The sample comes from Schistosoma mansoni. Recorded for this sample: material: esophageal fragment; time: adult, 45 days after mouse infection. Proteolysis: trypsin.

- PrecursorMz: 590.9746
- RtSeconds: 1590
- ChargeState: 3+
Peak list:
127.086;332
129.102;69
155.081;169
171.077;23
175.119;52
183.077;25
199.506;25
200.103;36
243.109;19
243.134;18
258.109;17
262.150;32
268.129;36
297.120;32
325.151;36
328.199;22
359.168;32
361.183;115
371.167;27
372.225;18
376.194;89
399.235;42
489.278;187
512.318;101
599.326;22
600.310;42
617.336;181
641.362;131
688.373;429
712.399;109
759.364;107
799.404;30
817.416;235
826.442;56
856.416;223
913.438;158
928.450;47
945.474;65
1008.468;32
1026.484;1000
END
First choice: KQAALEANQEAQLNSR
How sure: 0.99
Formula: C72H123N25O27
Explained intensity: 45%
Protein: Lupus la ribonucleoprotein, putative (C4QIH2)
Residues: 201-216
Fragment assignments:
175.119,y1
200.103,QA internal
243.109,NQ internal
243.134,LE internal
258.109,QE internal
262.150,y2
328.199,b3
359.168,y3-NH3
376.194,y3
399.235,b4
489.278,y4
512.318,b5
599.326,y5-H2O
600.310,y5-NH3
617.336,y5
641.362,b6
688.373,y6
712.399,b7
799.404,y7-H2O
817.416,y7
826.442,b8
928.450,y8-NH3
945.474,y8